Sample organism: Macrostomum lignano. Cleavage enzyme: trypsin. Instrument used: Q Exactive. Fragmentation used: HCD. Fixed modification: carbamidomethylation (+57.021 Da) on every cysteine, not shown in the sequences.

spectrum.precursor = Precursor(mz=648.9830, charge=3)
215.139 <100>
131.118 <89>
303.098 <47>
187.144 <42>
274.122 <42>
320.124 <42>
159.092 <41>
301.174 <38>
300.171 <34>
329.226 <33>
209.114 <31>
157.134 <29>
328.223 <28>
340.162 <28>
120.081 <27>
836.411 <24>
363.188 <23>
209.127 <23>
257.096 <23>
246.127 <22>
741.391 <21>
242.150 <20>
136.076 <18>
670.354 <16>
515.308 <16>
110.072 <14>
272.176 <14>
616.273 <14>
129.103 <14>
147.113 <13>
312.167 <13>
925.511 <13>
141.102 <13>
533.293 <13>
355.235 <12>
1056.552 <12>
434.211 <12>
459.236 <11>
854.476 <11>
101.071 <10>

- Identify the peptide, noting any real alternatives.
  LCPGGGAFEMAIAHAVSEK, probability 0.99

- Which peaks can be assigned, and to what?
  110.072 immonium H | 120.081 immonium F | 129.103 y1-H2O | 147.113 y1 | 246.127 a2 | 274.122 b2 | 340.162 internal PGGGA | 363.188 y3 | 533.293 y5 | 670.354 y6 | 741.391 y7 | 836.411 y17 2+ | 854.476 y8 | 925.511 y9 | 1056.552 y10

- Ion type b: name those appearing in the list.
  b2.

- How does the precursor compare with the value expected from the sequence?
  The calculated m/z is 648.9817, so the error is +2.0 ppm.

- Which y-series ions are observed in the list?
  y1, y3, y5, y6, y7, y8, y9, y10 and y17.